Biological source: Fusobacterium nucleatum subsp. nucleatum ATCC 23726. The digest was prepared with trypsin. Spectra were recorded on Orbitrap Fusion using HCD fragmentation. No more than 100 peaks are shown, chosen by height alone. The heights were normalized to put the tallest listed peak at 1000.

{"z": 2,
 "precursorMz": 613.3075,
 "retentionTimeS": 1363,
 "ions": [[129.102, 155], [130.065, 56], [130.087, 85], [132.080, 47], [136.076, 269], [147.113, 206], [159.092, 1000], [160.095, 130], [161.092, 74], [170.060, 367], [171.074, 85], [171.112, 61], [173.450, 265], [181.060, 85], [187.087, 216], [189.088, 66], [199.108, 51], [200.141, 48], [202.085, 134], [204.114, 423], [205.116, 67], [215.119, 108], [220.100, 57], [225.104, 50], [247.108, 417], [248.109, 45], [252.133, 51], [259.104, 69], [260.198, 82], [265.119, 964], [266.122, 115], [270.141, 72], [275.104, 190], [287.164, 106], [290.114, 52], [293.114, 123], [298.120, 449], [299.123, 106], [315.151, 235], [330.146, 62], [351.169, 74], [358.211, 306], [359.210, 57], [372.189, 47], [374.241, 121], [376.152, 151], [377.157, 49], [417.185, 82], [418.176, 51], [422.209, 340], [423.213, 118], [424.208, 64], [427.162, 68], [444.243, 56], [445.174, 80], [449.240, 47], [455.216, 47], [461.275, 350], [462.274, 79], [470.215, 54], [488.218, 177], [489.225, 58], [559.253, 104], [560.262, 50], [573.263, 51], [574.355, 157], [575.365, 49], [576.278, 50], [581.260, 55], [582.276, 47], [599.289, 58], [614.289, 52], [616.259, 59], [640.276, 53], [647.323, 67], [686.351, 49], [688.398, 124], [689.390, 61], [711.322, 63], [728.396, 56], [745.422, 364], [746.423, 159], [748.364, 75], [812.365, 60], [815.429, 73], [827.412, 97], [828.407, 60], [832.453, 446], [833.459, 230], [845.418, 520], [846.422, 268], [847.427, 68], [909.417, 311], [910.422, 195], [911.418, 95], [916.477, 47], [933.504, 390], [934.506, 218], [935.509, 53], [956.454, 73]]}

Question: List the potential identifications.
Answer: EYTSGNLSNIK - 99%

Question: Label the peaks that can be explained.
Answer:
y1	147.11
y2	260.20
y3	374.24
y4	461.28
y5	574.36
y6	688.40
y7	745.42
y8	832.45
y9	933.50
b2	293.11
y1-H2O	129.10
y1-NH3	130.09
y4-NH3	444.24
y7-NH3	728.40
y8-NH3	815.43
y9-NH3	916.48
b2-H2O	275.10
b3-H2O	376.15
a2	265.12
int(SGN)	259.10
int(SGNL)	372.19
immonium Y	136.08
a2 13C	266.12
b3-H2O 13C	377.16
y4 13C	462.27
y7 13C	746.42
y8 13C	833.46
y9 13C	934.51
y9 13C2	935.51

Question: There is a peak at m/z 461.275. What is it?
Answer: mz=461.275; ion=y4; description=the last 4 residues (SNIK), charge 1+

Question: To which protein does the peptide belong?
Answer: Glutathione hydrolase proenzyme (ggt, D5REB7), residues 349 to 359.

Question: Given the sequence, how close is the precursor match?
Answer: The m/z calculates to 613.3066, so the error is +1.5 ppm.

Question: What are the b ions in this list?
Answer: b2.